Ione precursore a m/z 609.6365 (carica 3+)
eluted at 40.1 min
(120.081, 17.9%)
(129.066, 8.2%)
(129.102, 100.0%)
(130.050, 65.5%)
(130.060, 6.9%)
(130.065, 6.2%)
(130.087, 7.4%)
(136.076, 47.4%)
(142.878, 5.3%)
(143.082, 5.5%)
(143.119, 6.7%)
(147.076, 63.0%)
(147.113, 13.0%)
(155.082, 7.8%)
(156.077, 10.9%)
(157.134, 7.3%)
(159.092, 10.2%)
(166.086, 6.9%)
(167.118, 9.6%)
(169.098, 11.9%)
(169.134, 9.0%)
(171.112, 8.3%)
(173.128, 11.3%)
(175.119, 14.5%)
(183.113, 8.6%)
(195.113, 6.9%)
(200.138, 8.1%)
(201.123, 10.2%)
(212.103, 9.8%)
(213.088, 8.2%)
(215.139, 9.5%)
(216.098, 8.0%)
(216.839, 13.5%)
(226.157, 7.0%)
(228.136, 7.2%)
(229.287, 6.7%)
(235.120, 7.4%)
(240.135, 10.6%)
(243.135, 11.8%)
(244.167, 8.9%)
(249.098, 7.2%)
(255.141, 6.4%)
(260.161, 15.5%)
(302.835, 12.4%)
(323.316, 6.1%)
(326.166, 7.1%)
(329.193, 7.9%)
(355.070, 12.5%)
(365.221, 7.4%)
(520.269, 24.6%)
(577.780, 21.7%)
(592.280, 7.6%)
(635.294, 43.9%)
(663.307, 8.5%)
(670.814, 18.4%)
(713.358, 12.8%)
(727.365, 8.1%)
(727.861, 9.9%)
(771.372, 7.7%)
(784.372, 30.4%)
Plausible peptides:
- IESQRRPGDDDALNLQ (0.99)
Explained intensity: 36%
Cleavages seen: 7 of 15
Measured neutral mass: 1825.888 Da
Order taken from the database: I1-E2, S3-D9, L13-N14
What each peak is:
m/z 147.076: y1
m/z 260.161: y2
m/z 243.135: b2
m/z 520.269: b9++
m/z 577.780: b10++
m/z 635.294: b11++
m/z 670.814: b12++
m/z 784.372: b14++
m/z 129.066: y1-H2O
m/z 130.050: y1-NH3
m/z 215.139: a2

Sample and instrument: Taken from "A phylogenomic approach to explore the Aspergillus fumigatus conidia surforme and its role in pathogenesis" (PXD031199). Experimental condition: material: conidial surface peptides (trypsin shaving); medium: potato dextrose agar. Proteolytic enzyme: trypsin. The mass spectrometer was Q Exactive HF.